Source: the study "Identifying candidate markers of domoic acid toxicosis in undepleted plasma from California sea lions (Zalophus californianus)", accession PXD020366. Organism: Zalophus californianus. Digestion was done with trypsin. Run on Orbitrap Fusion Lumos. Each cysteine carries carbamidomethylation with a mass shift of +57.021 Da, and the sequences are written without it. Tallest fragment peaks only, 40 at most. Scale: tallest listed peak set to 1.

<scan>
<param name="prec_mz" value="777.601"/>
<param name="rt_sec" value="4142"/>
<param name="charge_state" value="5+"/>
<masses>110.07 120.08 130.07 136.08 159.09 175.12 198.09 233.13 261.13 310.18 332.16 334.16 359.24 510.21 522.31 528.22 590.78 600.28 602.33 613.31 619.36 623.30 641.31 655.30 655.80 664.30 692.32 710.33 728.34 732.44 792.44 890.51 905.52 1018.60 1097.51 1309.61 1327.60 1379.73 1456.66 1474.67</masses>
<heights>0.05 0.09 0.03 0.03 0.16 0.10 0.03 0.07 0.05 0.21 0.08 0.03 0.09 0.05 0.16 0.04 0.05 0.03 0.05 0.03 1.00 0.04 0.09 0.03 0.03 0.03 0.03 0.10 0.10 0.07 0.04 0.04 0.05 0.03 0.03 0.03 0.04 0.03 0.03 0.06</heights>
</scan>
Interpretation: EGFGHLSPTGNTEFWLGNEKIHLISTQSAIPYALR - 0.90
Calculated monoisotopic mass: 3882.9693 Da
Share of listed intensity explained: 90%
Protein: Fibrinogen gamma chain (FGG, A0A6J2DFB1)
Residues: 239-273
Species: Zalophus californianus
Precursor neutral mass: 3882.969 Da
Assignments: y1 (175.12) | y3 (359.24) | y4 (522.31) | y5 (619.36) | y5(2+) (310.18) | y6 (732.44) | b5 (528.22) | b6 (641.31) | b7 (728.34) | b11 (1097.51) | b13 (1327.60) | b13(2+) (664.30) | b14 (1474.67) | y5-NH3 (602.33) | b5-H2O (510.21) | b6-H2O (623.30) | b7-H2O (710.33) | b12-H2O(2+) (590.78) | b13-H2O(2+) (655.30) | b13-NH3(2+) (655.80) | b14-H2O (1456.66) | a6 (613.31) | int(PY-CO) (233.13) | int(PY) (261.13) | int(PYA) (332.16) | int(FW) (334.16) | imm H (110.07) | imm F (120.08) | imm Y (136.08) | imm W (159.09)